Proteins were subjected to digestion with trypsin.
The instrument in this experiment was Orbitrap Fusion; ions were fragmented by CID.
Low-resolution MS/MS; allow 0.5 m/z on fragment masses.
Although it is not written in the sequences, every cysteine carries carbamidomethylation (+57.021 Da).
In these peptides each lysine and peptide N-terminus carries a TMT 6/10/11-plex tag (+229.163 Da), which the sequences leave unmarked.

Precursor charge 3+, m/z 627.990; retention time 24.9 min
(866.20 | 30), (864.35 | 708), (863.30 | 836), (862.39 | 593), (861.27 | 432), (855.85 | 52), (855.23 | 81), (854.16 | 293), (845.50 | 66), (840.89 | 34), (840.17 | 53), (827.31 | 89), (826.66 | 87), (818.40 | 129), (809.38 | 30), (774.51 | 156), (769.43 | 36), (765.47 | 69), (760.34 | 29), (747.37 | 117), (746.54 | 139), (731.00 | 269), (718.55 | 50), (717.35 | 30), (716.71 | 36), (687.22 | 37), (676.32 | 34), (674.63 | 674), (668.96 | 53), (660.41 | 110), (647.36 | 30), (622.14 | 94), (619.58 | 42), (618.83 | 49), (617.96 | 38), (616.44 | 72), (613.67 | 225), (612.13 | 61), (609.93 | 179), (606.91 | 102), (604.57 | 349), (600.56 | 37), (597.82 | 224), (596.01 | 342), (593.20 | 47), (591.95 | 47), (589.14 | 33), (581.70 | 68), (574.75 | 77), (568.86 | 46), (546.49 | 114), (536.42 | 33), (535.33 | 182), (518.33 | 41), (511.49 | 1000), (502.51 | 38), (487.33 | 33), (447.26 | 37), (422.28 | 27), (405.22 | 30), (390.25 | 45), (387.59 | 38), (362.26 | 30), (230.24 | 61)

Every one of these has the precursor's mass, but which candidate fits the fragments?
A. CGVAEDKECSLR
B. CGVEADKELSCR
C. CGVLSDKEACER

Answer: B
Compare the matched b and y ions: 13 for A, 17 for B and 14 for C.

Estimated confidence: 99%
Explained peaks: 362.26 (a1), 390.25 (b1), 422.28 (y3), 447.26 (b2), 511.49 (y6^2), 535.33 (y4), 536.42 (y4 13C), 546.49 (b3), 568.86 (y7^2), 604.57 (y8^2), 609.93 (b7^2), 622.14 (prec-H2O^3), 668.96 (y9^2), 674.63 (b8^2), 731.00 (b9^2), 746.54 (b5), 774.51 (b10^2), 861.27 (b6)